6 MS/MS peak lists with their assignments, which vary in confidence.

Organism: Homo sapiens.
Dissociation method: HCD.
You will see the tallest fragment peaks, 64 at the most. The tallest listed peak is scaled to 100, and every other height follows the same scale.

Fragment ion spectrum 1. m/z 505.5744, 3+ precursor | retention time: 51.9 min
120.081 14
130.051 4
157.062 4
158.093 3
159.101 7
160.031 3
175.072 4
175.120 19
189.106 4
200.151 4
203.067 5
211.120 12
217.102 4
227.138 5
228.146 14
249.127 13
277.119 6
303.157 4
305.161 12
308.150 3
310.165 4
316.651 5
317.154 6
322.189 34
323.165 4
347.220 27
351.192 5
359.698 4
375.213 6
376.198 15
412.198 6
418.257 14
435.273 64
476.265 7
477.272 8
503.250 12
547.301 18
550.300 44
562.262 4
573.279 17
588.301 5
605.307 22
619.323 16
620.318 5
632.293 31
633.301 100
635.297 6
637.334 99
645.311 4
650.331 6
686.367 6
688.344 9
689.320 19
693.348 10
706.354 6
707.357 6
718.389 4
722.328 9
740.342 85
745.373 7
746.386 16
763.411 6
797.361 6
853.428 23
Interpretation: [+43.0058]-RFEELC[+57.0215]SDLFR 99%
Precursor mass error: +2.0 ppm
Share of listed intensity explained: 33%
Annotation: 120.08 -> Imm-F; 158.09 -> y1-17; 175.12 -> y1; 305.16 -> y2-17; 310.17 -> y5-18^2+; 322.19 -> y2; 435.27 -> y3; 550.30 -> y4; 619.32 -> y5-18; 637.33 -> y5; 797.36 -> y6

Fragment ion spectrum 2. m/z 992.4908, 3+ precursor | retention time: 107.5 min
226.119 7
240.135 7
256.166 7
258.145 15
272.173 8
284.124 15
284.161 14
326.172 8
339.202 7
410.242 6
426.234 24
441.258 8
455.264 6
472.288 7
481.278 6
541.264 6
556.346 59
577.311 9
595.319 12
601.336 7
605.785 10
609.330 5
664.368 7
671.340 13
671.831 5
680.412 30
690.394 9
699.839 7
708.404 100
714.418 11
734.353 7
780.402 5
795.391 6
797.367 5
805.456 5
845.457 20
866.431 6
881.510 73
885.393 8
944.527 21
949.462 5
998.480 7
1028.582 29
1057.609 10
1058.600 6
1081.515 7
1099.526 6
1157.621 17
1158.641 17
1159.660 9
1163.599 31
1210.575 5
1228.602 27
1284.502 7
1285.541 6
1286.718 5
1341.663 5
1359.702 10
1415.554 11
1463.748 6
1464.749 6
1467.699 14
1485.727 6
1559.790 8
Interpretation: LAALNDDGDLTELGSMMAEFPLDPQLAK 90%
Precursor mass error: +6.8 ppm
Share of listed intensity explained: 38%
From protein: ATP-dependent RNA helicase DHX15 (DHX15, O43143)
Position in protein: 546-573
Annotation: 240.14 -> int(LGS-18); 256.17 -> b3; 258.15 -> int(LGS); 326.17 -> int(PLD); 339.20 -> int(PQL); 410.24 -> int(PQLA); 441.26 -> y8^2+; 556.35 -> y5; 664.37 -> int(PLDPQL); 671.34 -> y12-18^2+; 881.51 -> y8; 885.39 -> b9; 998.48 -> b10; 1028.58 -> y9; 1081.52 -> b11-18; 1099.53 -> b11; 1157.62 -> y10; 1210.58 -> b12-18; 1341.66 -> b13; 1359.70 -> y12; 1467.70 -> b15-18; 1485.73 -> b15

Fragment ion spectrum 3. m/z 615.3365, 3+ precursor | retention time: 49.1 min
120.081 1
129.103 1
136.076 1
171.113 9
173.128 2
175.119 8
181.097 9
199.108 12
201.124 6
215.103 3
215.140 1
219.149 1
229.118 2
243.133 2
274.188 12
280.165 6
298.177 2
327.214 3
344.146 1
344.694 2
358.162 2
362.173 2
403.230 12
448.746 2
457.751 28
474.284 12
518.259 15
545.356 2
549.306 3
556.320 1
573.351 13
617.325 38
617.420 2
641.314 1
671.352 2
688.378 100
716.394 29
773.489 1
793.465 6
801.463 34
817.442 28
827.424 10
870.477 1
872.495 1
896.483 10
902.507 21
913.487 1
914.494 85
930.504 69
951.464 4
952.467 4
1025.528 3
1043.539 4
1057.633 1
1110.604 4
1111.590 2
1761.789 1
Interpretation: RAVFVDLEPTVVDEVR 99%
Precursor mass error: +2.0 ppm
Share of listed intensity explained: 93%
Annotation: 120.08 -> Imm-F; 171.11 -> int(AV); 173.13 -> int(TV-28); 175.12 -> y1; 181.10 -> int(PT-18); 199.11 -> int(PT); 201.12 -> int(TV); 215.10 -> int(VD); 215.14 -> int(LE-28); 229.12 -> int(DL); 243.13 -> int(LE); 274.19 -> y2; 280.17 -> int(PTV-18); 298.18 -> int(PTV); 327.21 -> b3; 344.15 -> int(VDE); 344.69 -> b6^2+; 358.16 -> int(DLE); 362.17 -> int(FVD); 403.23 -> y3; 448.75 -> y8-18^2+; 457.75 -> y8^2+; 474.28 -> b4; 518.26 -> y4; 545.36 -> a5; 556.32 -> b5-17; 573.35 -> b5; 617.33 -> y5; 641.31 -> int(PTVVDE); 671.35 -> b6-17; 688.38 -> b6; 716.39 -> y6; 801.46 -> b7; 817.44 -> y7; 896.48 -> y8-18; 902.51 -> a8; 913.49 -> b8-17; 914.49 -> y8; 930.50 -> b8; 1025.53 -> y9-18; 1043.54 -> y9; 1110.60 -> b10-18

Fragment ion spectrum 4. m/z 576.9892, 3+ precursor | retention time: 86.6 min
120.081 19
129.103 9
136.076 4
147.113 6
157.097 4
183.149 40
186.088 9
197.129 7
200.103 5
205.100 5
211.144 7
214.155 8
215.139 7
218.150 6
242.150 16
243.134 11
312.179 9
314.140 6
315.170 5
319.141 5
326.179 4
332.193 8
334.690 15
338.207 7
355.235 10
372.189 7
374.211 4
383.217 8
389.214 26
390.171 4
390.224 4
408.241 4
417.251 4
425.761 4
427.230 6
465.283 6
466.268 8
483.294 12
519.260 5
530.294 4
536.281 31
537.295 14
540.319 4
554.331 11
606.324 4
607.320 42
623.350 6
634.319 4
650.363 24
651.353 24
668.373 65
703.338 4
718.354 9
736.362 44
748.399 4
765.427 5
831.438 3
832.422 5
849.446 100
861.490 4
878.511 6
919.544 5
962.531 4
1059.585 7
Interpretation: IILQ[+0.9840]SNPLLEAFGNAK 50%; or IILQSN[+0.9840]PLLEAFGNAK 50%
Annotation (top candidate): 120.08 -> Imm-F; 129.10 -> y1-18; 147.11 -> y1; 183.15 -> int(PL-28); 186.09 -> int(NA); 211.14 -> int(PL); 215.14 -> int(LQ[+0.9840]-28); 218.15 -> y2; 243.13 -> int(LQ[+0.9840]); 315.17 -> y3-17; 319.14 -> int(FGN); 332.19 -> y3; 372.19 -> y4-17; 389.21 -> y4; 519.26 -> y5-17; 530.29 -> y10^2+; 536.28 -> y5; 607.32 -> y6; 718.35 -> y7-18; 736.36 -> y7; 831.44 -> y8-18; 832.42 -> y8-17; 849.45 -> y8; 962.53 -> y9; 1059.59 -> y10

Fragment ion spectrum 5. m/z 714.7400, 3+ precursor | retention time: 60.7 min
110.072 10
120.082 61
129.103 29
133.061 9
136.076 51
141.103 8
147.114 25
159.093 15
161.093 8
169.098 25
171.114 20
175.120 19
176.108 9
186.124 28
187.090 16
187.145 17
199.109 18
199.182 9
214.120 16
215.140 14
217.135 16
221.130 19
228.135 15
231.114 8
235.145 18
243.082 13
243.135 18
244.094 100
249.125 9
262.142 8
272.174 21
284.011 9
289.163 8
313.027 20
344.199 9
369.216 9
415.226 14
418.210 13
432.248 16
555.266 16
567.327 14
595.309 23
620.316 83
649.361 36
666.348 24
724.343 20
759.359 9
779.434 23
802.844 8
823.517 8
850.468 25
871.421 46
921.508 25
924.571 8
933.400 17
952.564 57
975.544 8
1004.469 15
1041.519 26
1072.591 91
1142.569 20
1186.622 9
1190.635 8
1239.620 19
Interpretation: NVLRIINEPTAAAIAYGLDK 99%
Precursor mass error: +6.4 ppm
Share of listed intensity explained: 27%
Annotation: 129.10 -> y1-18; 136.08 -> Imm-Y; 147.11 -> y1; 186.12 -> a2; 214.12 -> b2; 262.14 -> y2; 432.25 -> y4; 567.33 -> b10-17^2+; 595.31 -> y5; 666.35 -> y6; 779.43 -> y7; 823.52 -> b7; 850.47 -> y8; 921.51 -> y9; 924.57 -> a8; 952.56 -> b8
Looks chimeric with: STPTGLFGYWGNK (2+), giving 724.34 -> y6; 1041.52 -> y9; 1142.57 -> y10; 1239.62 -> y11

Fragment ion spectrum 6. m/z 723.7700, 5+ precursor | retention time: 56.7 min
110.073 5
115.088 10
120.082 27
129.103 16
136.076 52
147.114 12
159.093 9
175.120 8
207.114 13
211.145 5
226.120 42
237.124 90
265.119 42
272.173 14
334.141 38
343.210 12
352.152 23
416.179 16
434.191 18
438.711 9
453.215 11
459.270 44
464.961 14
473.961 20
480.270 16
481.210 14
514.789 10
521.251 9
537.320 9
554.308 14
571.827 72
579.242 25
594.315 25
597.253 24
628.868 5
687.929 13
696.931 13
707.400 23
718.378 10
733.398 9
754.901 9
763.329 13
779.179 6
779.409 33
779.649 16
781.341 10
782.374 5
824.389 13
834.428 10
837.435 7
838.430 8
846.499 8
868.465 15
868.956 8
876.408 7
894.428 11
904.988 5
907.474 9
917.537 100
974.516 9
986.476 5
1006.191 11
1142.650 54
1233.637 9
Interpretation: [+42.0106]-TWPGISSNEEFKNYNFPKYKPQPLINHAPR 90%
Precursor mass error: +0.8 ppm
Share of listed intensity explained: 39%
From protein: Cyclin-dependent kinase 17 (CDK17, Q00537)
Position in protein: 412-441
Annotation: 110.07 -> Imm-H; 120.08 -> Imm-F; 136.08 -> Imm-Y; 159.09 -> Imm-W; 175.12 -> y1; 272.17 -> y2; 343.21 -> y3; 459.27 -> y8^2+; 480.27 -> y4; 514.79 -> y9-17^2+; 571.83 -> y10^2+; 594.32 -> y5; 707.40 -> y6; 782.37 -> b19^3+; 917.54 -> y8; 1142.65 -> y10